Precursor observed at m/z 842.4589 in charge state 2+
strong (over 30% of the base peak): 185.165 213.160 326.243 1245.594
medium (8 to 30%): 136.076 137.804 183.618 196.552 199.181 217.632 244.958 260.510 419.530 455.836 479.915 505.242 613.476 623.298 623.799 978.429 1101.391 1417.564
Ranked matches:
- VLLLPGLNLEDC(cam)ATR (prob. 0.90)
Formula: C73H126N20O23S
Mass error: +0.4 ppm
Intensity explained: 62%
From protein: Macrophage stimulating 1 (MST1, A0A671WGA4)
Position in protein: 43-57
Neutral mass: 1682.903 Da
Order not fixed by the main ion series: V1-L2, P5-L7, N8-R15
Peaks accounted for: {"185.165": "a2+", "213.160": "b2+", "326.243": "b3+", "623.298": "y11++", "623.799": "y11++ isotope", "978.429": "y8+", "1245.594": "y11+"}

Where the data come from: The sample is from Sparus aurata. Recorded for this sample: material: liver; trial: net handling; time: 45 days. Digestion protease: trypsin. MS/MS acquired on Q Exactive.